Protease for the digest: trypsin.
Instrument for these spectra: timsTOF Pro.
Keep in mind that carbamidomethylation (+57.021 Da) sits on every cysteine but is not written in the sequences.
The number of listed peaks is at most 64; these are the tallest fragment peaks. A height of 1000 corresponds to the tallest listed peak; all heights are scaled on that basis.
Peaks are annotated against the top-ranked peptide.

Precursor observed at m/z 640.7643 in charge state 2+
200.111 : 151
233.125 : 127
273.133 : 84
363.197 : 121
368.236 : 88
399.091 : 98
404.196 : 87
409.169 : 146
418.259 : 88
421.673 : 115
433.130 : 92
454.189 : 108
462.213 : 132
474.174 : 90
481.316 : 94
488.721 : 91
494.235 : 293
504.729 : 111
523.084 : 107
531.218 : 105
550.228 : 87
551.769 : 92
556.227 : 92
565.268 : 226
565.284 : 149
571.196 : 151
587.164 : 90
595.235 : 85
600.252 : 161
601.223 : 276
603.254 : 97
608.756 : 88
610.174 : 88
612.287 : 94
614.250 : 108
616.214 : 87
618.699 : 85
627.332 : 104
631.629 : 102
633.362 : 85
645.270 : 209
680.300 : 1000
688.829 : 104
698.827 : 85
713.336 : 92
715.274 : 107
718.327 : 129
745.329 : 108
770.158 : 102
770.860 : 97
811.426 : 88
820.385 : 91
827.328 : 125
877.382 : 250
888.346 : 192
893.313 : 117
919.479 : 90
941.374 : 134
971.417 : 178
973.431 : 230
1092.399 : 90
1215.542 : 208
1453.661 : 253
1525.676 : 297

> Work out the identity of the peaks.
363.197  y3+
494.235  y4+
565.268  y5+
680.300  y6+
827.328  y7+
941.374  y8+
454.189  b4+
601.223  b5+
877.382  y8-CH4SO+

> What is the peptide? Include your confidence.
[Gln->pyro-Glu]-QEVNM[Oxidation]DAMSTR
How sure: 99%